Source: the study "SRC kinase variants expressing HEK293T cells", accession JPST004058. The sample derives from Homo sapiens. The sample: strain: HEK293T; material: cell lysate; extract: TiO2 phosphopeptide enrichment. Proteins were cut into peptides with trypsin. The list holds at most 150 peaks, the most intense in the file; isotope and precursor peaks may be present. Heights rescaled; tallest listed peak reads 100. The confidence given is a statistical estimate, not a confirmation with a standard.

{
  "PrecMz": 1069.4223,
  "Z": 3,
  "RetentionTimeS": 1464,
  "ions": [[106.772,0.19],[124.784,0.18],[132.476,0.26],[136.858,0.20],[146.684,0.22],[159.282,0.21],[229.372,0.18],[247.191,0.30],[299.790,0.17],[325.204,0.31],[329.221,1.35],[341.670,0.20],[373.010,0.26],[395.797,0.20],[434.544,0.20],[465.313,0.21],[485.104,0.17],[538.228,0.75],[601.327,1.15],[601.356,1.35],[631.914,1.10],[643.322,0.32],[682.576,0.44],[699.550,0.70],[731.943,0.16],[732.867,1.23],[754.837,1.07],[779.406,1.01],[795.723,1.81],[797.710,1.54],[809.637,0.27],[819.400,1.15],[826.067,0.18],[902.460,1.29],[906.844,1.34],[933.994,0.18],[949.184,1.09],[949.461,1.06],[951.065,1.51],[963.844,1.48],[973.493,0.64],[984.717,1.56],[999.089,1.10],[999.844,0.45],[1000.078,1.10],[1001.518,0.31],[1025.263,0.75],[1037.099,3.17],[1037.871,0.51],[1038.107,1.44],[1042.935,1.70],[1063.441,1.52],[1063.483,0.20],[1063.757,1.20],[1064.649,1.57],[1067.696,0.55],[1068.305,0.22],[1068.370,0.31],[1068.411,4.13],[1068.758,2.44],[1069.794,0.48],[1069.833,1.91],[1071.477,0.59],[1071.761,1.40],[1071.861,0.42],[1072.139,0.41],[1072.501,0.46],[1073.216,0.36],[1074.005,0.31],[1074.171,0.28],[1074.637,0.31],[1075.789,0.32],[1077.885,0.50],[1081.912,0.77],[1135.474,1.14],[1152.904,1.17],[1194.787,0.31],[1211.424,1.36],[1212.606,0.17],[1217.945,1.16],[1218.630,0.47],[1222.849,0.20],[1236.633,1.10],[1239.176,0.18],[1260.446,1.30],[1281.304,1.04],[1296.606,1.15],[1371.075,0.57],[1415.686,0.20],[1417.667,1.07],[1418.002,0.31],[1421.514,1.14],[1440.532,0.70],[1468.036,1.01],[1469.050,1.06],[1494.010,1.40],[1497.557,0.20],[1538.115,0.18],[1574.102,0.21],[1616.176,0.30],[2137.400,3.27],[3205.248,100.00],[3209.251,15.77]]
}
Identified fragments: -
Candidate: unassigned
Measured neutral mass: 3205.245 Da